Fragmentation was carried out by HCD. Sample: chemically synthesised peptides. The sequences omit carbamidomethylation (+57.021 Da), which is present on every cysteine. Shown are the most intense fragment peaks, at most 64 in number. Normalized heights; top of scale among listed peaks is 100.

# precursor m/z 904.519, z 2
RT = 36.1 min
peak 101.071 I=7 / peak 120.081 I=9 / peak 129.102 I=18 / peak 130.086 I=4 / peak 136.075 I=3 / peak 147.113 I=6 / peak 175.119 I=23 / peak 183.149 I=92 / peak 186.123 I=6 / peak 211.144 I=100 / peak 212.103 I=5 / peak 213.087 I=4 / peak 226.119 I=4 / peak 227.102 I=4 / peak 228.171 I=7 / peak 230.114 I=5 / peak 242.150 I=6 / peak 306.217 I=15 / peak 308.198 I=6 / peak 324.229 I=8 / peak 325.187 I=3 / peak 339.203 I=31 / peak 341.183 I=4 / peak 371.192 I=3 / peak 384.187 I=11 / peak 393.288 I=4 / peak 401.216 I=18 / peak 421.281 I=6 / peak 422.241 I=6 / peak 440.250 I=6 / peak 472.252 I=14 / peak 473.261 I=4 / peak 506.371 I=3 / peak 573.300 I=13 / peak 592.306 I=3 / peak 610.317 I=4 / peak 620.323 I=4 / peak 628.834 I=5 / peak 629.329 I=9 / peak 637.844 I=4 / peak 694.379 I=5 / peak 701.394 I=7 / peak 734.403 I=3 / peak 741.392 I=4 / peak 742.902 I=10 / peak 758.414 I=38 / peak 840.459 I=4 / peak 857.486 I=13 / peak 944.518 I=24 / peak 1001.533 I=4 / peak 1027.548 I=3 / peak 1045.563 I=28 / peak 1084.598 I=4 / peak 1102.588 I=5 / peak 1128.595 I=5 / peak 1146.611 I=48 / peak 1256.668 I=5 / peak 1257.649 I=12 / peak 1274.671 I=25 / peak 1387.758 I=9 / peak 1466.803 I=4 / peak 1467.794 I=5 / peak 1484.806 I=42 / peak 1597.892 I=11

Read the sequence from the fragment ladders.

In neutral form, the 2+ precursor at m/z 904.519 has a mass of 1807.023 Da.

From a start of water plus a proton (19.018), the y ions read from the C-terminal end:
y1 175.119: +156.101 = R
y3 401.216: +226.097 = possibly E + P
y4 472.252: +71.036 = A
y5 573.300: +101.048 = T
y6 701.394: +128.094 = K
y7 758.414: +57.020 = G
y8 857.486: +99.072 = V
y9 944.518: +87.032 = S
y10 1045.563: +101.045 = T
y11 1146.611: +101.048 = T
y12 1274.671: +128.060 = Q
y13 1387.758: +113.087 = L/I
y14 1484.806: +97.048 = P
y15 1597.892: +113.086 = L/I
Spacing between the final y ion and MH+: 210.14 = possibly L/I + P

b ladder as read from the N-terminus, with a proton (1.007) as the base:
b2 211.144: +210.137 = possibly L/I + P
b3 324.229: +113.085 = L/I
b4 421.281: +97.052 = P

Reading, N- to C-terminus: <gap 210.137>LPLQTTSVGKTA<gap 226.097>R (unresolved stretches are given as masses). L stands for leucine or isoleucine, which have the same mass.

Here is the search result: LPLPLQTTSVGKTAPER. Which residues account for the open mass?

210.137: LP, 210.137 by calculation
226.097: PE, 226.095 by calculation
Total: 1807.020 Da calculated, 1807.023 Da from the precursor.

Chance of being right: 99%
Labelled peaks:
| m/z | ion |
|---|---|
| 175.119 | y1 |
| 401.216 | y3 |
| 472.252 | y4 |
| 573.300 | y5 |
| 701.394 | y6 |
| 758.414 | y7 |
| 857.486 | y8 |
| 944.518 | y9 |
| 1045.563 | y10 |
| 1146.611 | y11 |
| 1274.671 | y12 |
| 637.844 | y12²⁺ |
| 1387.758 | y13 |
| 694.379 | y13²⁺ |
| 1484.806 | y14 |
| 742.902 | y14²⁺ |
| 1597.892 | y15 |
| 211.144 | b2 |
| 324.229 | b3 |
| 421.281 | b4 |
| 384.187 | y3-NH3 |
| 741.392 | y7-NH3 |
| 840.459 | y8-NH3 |
| 1027.548 | y10-H2O |
| 1128.595 | y11-H2O |
| 1256.668 | y12-H2O |
| 1257.649 | y12-NH3 |
| 628.834 | y12-H2O²⁺ |
| 629.329 | y12-NH3²⁺ |
| 1466.803 | y14-H2O |
| 306.217 | b3-H2O |
| 183.149 | a2 |
| 393.288 | a4 |
| 186.123 | internal-GK |
| 212.103 | internal-QT-H2O |
| 227.102 | internal-PE |
| 230.114 | internal-QT |
| 242.150 | internal-LQ |
| 308.198 | internal-PLP |
| 339.203 | internal-PLQ |
| 440.250 | internal-PLQT |
| 101.071 | imm Q |
| 1467.794 | y14-H2O 13C |